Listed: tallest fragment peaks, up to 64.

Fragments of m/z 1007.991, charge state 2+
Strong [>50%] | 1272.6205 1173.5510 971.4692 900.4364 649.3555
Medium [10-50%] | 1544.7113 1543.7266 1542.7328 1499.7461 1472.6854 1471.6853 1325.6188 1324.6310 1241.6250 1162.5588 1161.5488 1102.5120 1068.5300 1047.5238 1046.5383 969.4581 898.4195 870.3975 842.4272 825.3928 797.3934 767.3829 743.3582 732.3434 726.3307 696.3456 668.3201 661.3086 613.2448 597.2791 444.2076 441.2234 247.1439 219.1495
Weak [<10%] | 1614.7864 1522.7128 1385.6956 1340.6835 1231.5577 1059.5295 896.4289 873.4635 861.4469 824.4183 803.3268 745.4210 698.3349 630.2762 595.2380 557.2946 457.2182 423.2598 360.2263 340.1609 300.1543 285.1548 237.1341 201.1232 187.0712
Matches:
1. GELTDNLVAMAPAAGYHVW | secure, 99%
Modifications: none; Formula: C91H135N23O27S; Calculated mass: 2013.9618 Da; Matched intensity: 49%; Cleavages seen: 13 of 18; Protein: Gem-associated protein 5 (GEMIN5, Q8TEQ6); Protein positions: 943-961; Neutral mass: 2013.967 Da; Stretches of unproven order: G1-E2, P12-A13, G15-Y16, H17-W19
Peak labels: y11 1173.55, y8 900.44, y12 1272.62, y9 971.47, y10 1102.51, b7-NH3 726.33, b6-NH3 613.24, y3 441.22, internal PAAGYH 597.28, b7 743.36, internal LTDN 444.21, b8-NH3 825.39, y6 732.34, y5 661.31, y14 1499.75, b8 842.43, internal HV 237.13, y13 1385.70, y15 1614.79, b9-NH3 896.43, b6 630.28, b3 300.15, b8-H2O 824.42, internal GYHV 457.22, b2 187.07

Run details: The biological source of the sample is Homo sapiens. Fragmentation: HCD.